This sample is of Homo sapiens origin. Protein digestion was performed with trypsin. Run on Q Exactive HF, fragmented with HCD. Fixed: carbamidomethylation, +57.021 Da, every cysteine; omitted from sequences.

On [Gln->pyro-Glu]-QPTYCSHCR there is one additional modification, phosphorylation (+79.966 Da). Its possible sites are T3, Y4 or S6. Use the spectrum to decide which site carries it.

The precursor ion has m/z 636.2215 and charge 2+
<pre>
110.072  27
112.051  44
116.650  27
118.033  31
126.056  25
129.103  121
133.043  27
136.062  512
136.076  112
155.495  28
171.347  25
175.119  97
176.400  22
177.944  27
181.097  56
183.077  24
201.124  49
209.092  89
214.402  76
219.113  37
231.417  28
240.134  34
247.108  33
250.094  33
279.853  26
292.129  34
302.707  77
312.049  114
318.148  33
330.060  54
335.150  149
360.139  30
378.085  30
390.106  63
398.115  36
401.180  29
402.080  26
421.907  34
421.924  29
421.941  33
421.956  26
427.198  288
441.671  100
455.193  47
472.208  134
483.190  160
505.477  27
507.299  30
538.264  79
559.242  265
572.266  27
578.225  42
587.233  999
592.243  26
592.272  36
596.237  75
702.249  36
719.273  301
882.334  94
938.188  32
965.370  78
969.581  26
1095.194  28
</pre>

Result: site T3, [Gln->pyro-Glu]-QPT[Phospho]YCSHCR. Localization to T3 is in line with b3 at 390.106, y6++ at 441.671 and y6 at 882.334; localization to Y4 is not. A modification at T3 accounts for y6++ at 441.671, y4 at 559.242 and y5 at 719.273, whereas one at S6 does not.

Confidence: 99%
Fragment ions: 110.072 is imm(H); 133.043 is imm(C(cam)); 136.076 is imm(Y); 175.119 is y1; 181.097 is a2; 209.092 is b2; 292.129 is b3-H3PO4; 335.150 is y2; 360.139 is y5++; 390.106 is b3; 441.671 is y6++; 455.193 is b4-H3PO4; 472.208 is y3; 483.190 is y7-H3PO4++; 559.242 is y4; 587.233 is parent-H3PO4++; 702.249 is b6-H3PO4; 719.273 is y5; 882.334 is y6; 965.370 is y7-H3PO4